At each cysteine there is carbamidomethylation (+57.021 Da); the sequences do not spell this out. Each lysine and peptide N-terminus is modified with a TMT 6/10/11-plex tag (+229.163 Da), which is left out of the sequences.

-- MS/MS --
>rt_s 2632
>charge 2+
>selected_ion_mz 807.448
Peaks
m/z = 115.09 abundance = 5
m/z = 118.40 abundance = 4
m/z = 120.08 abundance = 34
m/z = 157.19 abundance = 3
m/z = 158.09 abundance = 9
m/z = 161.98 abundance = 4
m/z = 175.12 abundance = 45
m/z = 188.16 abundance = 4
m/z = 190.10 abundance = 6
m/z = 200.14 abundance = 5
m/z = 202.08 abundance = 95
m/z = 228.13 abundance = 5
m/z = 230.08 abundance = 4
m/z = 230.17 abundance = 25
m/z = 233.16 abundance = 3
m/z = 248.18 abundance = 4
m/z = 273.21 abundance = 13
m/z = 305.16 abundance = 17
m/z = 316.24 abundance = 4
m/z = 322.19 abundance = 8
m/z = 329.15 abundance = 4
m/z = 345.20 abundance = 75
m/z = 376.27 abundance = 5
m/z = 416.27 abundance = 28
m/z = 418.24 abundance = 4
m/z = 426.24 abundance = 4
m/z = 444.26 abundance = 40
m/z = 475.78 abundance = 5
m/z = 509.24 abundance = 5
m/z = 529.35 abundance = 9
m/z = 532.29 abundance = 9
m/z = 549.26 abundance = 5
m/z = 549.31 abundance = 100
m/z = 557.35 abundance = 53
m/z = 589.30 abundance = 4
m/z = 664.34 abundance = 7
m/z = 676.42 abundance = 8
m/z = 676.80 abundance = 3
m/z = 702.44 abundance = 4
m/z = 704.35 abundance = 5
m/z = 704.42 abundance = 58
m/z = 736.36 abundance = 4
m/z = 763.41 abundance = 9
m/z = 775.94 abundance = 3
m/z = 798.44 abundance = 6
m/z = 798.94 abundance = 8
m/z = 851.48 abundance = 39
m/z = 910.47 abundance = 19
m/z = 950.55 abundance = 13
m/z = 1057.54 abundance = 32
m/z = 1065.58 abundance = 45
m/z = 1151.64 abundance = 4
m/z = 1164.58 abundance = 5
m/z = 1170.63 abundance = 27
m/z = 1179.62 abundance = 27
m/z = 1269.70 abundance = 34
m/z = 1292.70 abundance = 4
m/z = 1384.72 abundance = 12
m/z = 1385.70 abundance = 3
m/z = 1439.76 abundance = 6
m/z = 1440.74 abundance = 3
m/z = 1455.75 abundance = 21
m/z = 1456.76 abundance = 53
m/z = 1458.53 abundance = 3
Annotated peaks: {"y1 +R": 175.12, "y2 +F": 322.19, "y4 +NI": 549.31, "y5 +D": 664.34, "y6 +V": 763.41, "y7 +F": 910.47, "y8 +F": 1057.54, "y9 +L": 1170.63, "y10 +V": 1269.70, "b1 +D": 345.20, "b2 +V": 444.26, "b3 +L": 557.35, "b4 +F": 704.42, "b5 +F": 851.48, "b6 +V": 950.55, "b7 +D": 1065.58, "b8 +N": 1179.62, "b9 +I": 1292.70, "y1-NH3": 158.09, "y2-NH3": 305.16, "y3-NH3": 418.24, "y4-NH3": 532.29, "a2": 416.27, "a3": 529.35, "a4": 676.42, "precursor-H2O++": 798.44, "precursor-NH3++": 798.94, "int NI-CO": 200.14, "int NI": 228.13, "int DN": 230.08, "int VDN": 329.15, "int FFVD": 509.24, "immonium F": 120.08, "intact tag": 230.17}
Possible identities:
#1 DVLFFVDNIFR | very strong, 99%
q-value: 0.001

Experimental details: The origin of the sample is Chryseobacterium sp. P567. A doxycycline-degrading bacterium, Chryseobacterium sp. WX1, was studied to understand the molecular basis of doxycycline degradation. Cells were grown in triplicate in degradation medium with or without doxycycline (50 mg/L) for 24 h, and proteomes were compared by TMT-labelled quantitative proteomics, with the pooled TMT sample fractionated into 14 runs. Experimental condition: strain: WX1; material: cells; time: 24 h; medium: doxycycline degradation medium. The proteins were cleaved with trypsin. The instrument in this experiment was Orbitrap Exploris 480; ions were fragmented by HCD.